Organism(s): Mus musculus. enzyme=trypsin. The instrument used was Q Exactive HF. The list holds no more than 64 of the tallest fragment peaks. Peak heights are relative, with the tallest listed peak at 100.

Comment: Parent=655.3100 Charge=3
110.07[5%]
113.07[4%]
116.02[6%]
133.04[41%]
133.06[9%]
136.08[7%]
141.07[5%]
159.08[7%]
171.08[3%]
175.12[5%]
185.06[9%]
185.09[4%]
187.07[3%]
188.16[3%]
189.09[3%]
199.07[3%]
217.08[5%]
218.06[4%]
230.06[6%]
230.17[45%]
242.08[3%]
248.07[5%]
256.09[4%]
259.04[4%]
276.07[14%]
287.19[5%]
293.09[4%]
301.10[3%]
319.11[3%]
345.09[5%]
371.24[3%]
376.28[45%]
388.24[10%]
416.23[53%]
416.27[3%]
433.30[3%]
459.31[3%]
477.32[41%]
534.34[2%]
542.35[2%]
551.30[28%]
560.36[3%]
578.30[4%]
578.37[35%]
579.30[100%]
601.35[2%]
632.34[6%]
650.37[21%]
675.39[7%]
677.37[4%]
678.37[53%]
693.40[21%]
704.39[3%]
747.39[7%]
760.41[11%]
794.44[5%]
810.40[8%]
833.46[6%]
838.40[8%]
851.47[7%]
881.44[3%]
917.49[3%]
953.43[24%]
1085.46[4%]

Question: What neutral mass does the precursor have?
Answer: 1962.908 Da, found by subtracting 1.00728 from the m/z and multiplying the difference by 3.

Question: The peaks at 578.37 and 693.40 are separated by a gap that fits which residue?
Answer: The interval measures 115.03 and matches aspartate (D), residue mass 115.03.

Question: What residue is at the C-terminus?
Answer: K, that is, lysine.

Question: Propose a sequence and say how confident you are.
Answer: (tmt)-GEYVC(cam)DC(cam)GTDTTK(tmt) (secure, 99%)

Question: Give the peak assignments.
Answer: 133.04 [Imm-C(cam)]; 136.08 [Imm-Y]; 141.07 [GT-H2O internal]; 159.08 [GT internal]; 189.09 [TD-CO internal]; 199.07 [TD-H2O internal]; 217.08 [TD internal]; 218.06 [C(cam)G internal]; 230.17 [whole tag]; 248.07 [C(cam)D-CO internal]; 276.07 [C(cam)D internal]; 287.19 [b(1)]; 301.10 [C(cam)GT-H2O internal]; 319.11 [C(cam)GT internal]; 376.28 [y(1)]; 388.24 [a(2)]; 416.23 [b(2)]; 459.31 [y(2)-H2O]; 477.32 [y(2)]; 551.30 [a(3)]; 560.36 [y(3)-H2O]; 578.37 [y(3)]; 579.30 [b(3)]; 650.37 [a(4)]; 675.39 [y(4)-H2O]; 678.37 [b(4)]; 693.40 [y(4)]; 794.44 [y(5)]; 810.40 [a(5)]; 833.46 [y(6)-H2O]; 838.40 [b(5)]; 851.47 [y(6)]; 953.43 [b(6)]

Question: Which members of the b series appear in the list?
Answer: b1, b2, b3, b4, b5 and b6.

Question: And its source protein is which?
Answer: Titin (Ttn, A2ASS6), residues 13518 to 13530.

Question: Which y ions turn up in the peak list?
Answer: y1, y2, y3, y4, y5 and y6.

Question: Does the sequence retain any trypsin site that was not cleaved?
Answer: It has none.